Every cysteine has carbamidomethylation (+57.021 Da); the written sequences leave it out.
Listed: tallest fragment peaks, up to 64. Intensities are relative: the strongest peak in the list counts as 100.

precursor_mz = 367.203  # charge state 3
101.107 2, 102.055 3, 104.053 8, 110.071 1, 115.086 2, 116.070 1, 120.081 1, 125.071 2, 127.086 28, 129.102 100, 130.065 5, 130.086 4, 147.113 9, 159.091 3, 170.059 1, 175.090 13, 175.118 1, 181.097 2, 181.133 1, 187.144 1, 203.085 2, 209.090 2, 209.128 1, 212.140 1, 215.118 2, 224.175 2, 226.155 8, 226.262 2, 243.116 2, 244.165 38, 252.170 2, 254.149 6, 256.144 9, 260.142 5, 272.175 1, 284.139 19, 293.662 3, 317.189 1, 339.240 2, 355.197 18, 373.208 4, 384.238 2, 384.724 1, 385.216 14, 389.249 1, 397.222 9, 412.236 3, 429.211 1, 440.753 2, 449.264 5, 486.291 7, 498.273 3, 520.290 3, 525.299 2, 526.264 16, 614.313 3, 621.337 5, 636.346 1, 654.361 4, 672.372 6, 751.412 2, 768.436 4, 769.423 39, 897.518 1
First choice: AMKPWIQ(deam)PK
Match probability: 0.99
Mods: deamidation on Q7 | Calculated monoisotopic mass: 1098.5896 Da | Share of listed intensity explained: 69% | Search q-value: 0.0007 | Source protein: Alpha-S2-casein (CSN1S2, P02663) | Residues whose order the peaks leave open: A1-M2
Fragment ions: 147.113 (y(1)), 244.165 (y(2)), 373.208 (y(3)), 486.291 (y(4)), 672.372 (y(5)), 769.423 (y(6)), 385.216 (y(6)++), 897.518 (y(7)), 449.264 (y(7)++), 203.085 (b(2)), 614.313 (b(5)), 129.102 (y(1)-H2O), 130.086 (y(1)-NH3), 226.155 (y(2)-H2O), 440.753 (y(7)-NH3++), 355.197 (b(6)-H2O++), 175.090 (a(2)), 397.222 (internal-PWI), 412.236 (internal-KPW), 429.211 (internal-WIQ(deam)), 526.264 (internal-PWIQ(deam)), 101.107 (imm K), 104.053 (imm M), 159.091 (imm W)

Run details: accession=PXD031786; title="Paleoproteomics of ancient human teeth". Source species: Homo sapiens. Metaproteomes of ancient human teeth from historic sites were characterised by shotgun proteomics to identify human and microbial proteins and their origins. Several teeth were each analysed as multiple sub-samples, using an iterative database search strategy. Sample conditions: material: ancient tooth. Protease for the digest: trypsin. MS used: Orbitrap Exploris 480.